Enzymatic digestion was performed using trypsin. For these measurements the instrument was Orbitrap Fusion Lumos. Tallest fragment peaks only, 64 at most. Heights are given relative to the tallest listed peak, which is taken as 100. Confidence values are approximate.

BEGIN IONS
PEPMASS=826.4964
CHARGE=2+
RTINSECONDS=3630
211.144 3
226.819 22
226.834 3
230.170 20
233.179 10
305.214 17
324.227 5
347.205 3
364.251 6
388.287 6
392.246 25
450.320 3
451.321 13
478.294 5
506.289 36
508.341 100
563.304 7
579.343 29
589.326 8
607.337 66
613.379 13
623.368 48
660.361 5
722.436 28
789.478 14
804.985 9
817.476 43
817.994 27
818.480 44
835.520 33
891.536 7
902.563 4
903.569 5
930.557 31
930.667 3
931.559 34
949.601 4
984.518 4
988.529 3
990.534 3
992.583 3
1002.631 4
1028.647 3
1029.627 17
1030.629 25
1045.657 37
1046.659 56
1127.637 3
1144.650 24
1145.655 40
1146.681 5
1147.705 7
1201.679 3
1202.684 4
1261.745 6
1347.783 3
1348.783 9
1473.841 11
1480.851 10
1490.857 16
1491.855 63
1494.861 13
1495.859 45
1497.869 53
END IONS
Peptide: [TMTpro]-SNTPILVDGK[TMTpro]
Match probability: 0.50
Also possible: [TMTpro]-SNTPIIVDGK[TMTpro], 0.50
Neutral mass: 1650.978 Da
Peak identities, assuming the first:
mz,ion
451.32,y1
508.34,y2
623.37,y3
722.44,y4
835.52,y5
1045.66,y7
392.25,b1
506.29,b2
607.34,b3
817.48,b5
930.56,b6
1029.63,b7
1144.65,b8
1201.68,b9
589.33,b3-18
364.25,a1
478.29,a2
579.34,a3
789.48,a5
902.56,a6
211.14,PI internal
324.23,PIL internal
305.21,intact tag
818.48,b5 M+1
931.56,b6 M+1
1202.68,b9 M+1